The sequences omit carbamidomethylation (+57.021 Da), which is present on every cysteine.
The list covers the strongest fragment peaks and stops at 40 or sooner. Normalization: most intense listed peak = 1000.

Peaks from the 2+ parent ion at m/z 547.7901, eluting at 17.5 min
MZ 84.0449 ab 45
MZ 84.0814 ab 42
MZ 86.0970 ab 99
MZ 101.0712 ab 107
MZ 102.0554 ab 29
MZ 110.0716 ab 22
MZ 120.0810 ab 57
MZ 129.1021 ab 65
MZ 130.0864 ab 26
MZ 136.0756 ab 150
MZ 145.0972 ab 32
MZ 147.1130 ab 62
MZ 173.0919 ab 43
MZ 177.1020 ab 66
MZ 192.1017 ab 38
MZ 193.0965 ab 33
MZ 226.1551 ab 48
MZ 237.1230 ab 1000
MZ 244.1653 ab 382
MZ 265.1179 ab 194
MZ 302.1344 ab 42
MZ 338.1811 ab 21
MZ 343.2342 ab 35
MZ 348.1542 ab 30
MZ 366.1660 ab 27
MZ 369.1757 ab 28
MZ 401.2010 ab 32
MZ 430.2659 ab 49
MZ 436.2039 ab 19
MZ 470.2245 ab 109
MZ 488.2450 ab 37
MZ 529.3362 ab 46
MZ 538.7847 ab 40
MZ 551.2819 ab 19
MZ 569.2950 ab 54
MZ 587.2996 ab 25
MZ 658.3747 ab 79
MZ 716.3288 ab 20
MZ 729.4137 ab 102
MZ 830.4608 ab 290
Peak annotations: 147.1130 = y1 +K, 244.1653 = y2 +P, 343.2342 = y3 +V, 430.2659 = y4 +S, 529.3362 = y5 +V, 658.3747 = y6 +E, 729.4137 = y7 +A, 830.4608 = y8 +T, 265.1179 = b2 +TY, 366.1660 = b3 +T, 129.1021 = y1-H2O, 130.0864 = y1-NH3, 226.1551 = y2-H2O, 348.1542 = b3-H2O, 237.1230 = a2, 538.7847 = precursor-H2O²⁺, 145.0972 = int TA-CO, 173.0919 = int TA, 302.1344 = int TAE, 401.2010 = int TAEV, 84.0449 = immonium E-H2O, 84.0814 = immonium K-NH3, 102.0554 = immonium E, 136.0756 = immonium Y
Match: TYTAEVSVPK
Certainty: firm
Elemental formula: C49H79N11O17
Calculated mass: 1093.5655 Da
Precursor error: +0.1 ppm
From protein: Leukotriene A-4 hydrolase (LTA4H, P09960)
Species: Homo sapiens
Order not shown by the fragments: T1-Y2

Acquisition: Organism: Homo sapiens. How were the ions fragmented? By HCD.